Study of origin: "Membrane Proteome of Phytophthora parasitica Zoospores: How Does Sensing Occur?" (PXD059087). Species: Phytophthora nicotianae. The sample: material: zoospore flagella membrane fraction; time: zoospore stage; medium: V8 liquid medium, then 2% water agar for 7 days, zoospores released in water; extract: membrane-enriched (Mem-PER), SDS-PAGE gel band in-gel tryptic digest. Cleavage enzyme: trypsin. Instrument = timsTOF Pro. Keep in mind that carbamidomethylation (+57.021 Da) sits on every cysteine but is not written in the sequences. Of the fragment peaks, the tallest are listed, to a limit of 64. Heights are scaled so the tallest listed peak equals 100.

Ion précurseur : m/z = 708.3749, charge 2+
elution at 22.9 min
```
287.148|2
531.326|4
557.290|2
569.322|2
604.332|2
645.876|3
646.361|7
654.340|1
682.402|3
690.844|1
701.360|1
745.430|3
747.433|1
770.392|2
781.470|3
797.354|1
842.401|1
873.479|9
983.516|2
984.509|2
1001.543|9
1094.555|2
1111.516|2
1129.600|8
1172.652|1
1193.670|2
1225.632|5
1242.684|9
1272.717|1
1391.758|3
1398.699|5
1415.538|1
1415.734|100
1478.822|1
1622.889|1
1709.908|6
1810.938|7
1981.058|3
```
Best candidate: (+42.01)-MLQQQVDEVKR
Assignment confidence: confident, 99%
PTMs: acetylation on the N-terminus | Elemental formula: C59H102N18O20S | Calculated monoisotopic mass: 1414.7238 Da | Mass error: +8.0 ppm | Explained intensity: 72% | Bonds covered: 7 of 10 | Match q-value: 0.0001 | Residues the ladder does not order: E8-R11
Fragment ions:
- b2, 287.15
- y4, 531.33
- y5, 646.36
- y6, 745.43
- b6, 770.39
- y7, 873.48
- y8-H2O, 983.52
- y8-NH3, 984.51
- y8, 1001.54
- y9, 1129.60
- y10, 1242.68
- parent, 1415.73